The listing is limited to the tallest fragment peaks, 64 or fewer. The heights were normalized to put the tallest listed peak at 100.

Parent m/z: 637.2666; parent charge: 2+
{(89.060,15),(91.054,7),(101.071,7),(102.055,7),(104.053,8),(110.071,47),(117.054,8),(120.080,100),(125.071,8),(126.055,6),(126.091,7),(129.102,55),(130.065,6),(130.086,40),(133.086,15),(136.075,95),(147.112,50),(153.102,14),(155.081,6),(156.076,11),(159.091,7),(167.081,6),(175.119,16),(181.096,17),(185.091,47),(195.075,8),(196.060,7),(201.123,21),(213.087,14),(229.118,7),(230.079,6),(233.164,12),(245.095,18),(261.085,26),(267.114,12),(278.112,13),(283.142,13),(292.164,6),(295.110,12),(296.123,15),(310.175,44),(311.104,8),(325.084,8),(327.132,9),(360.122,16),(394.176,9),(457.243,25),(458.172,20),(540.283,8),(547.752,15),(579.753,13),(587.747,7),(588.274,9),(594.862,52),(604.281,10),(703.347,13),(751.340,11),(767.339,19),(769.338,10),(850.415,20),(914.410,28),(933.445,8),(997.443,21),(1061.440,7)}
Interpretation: DPM[+15.9949]FYM[+15.9949]FYK, moderate; else DPM[+15.9949]YYMFYK, very low
The fragments do not clearly separate these candidates.
Observed mass: 1272.519 Da
Matched peaks under the best match:
M immonium: 104.05
F immonium: 120.08
y1-H2O: 129.10
y1-NH3: 130.09
Y immonium: 136.08
y1: 147.11
a2: 185.09
b2-H2O: 195.08
b2: 213.09
internal-PM[+15.9949]: 245.10
internal-M[+15.9949]F-CO: 267.11
y2-H2O: 292.16
internal-M[+15.9949]F: 295.11
b3-CH4SO: 296.12
y2: 310.18
internal-YM[+15.9949]: 311.10
b3: 360.12
y3: 457.24
internal-M[+15.9949]FY: 458.17
y4-CH4SO: 540.28
y8-CH4SO++: 547.75
y8++: 579.75
y4: 604.28
y5-CH4SO: 703.35
y5: 767.34
y6-CH4SO: 850.42
y6: 914.41
y7-CH4SO: 997.44
y7: 1061.44

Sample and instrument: The sample material stems from Drosophila melanogaster. Conditions of this sample: material: larval hemolymph; genotype: fat body Mgat2-V5-TurboID (Golgi-targeted); treatment: wing disc ablation. Proteins were subjected to digestion with trypsin. Which instrument and fragmentation? Q Exactive and HCD.